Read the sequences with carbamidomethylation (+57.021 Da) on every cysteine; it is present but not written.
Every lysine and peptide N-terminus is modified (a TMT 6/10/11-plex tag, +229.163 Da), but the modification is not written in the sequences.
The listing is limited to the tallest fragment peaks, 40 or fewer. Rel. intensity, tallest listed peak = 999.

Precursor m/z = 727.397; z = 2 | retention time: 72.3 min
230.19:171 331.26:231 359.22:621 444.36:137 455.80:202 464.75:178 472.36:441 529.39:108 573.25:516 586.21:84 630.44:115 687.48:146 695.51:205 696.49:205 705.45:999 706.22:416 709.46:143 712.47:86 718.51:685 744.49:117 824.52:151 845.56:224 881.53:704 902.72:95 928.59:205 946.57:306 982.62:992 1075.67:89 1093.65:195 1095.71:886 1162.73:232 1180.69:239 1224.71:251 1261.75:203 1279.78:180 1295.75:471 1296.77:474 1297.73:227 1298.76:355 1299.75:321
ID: ELTGGGTTFSVR - very high, 99%
Modifications: only the fixed ones
Molecular formula: C60[13C]4H105N16[15N]O21
Cleavages seen: 11 of 11
Source protein: Bromodomain-containing protein 1 (BRD1, O95696)
Residues: 369-380
Neutral mass: 1452.779 Da
What each peak is: a1 at 331.26, b1 at 359.22, a2 at 444.36, b2 at 472.36, b3 at 573.25, b4 at 630.44, b5 at 687.48, p-H2O++ at 718.51, b6 at 744.49, y8 at 824.52, b7 at 845.56, y9 at 881.53, b8-H2O at 928.59, b8 at 946.57, y10 at 982.62, b9-H2O at 1075.67, b9 at 1093.65, y11 at 1095.71, b10-H2O at 1162.73, b10 at 1180.69, b11-H2O at 1261.75, b11 at 1279.78

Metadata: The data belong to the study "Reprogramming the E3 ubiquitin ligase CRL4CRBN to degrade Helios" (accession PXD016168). Organism: Homo sapiens. Sample details: run type: fraction series; strain: Jurkat; material: cells; health: T-cell acute lymphoblastic leukemia cell line; time: 4 hours; tmt channels: vehicle (DMSO) x3, ALV1 1 µM, ALV2 1 µM; fraction: 20. Enzymatic digestion was performed using trypsin. Data were collected with CID fragmentation on Orbitrap Fusion Lumos. Low-resolution MS/MS; allow 0.5 m/z on fragment masses.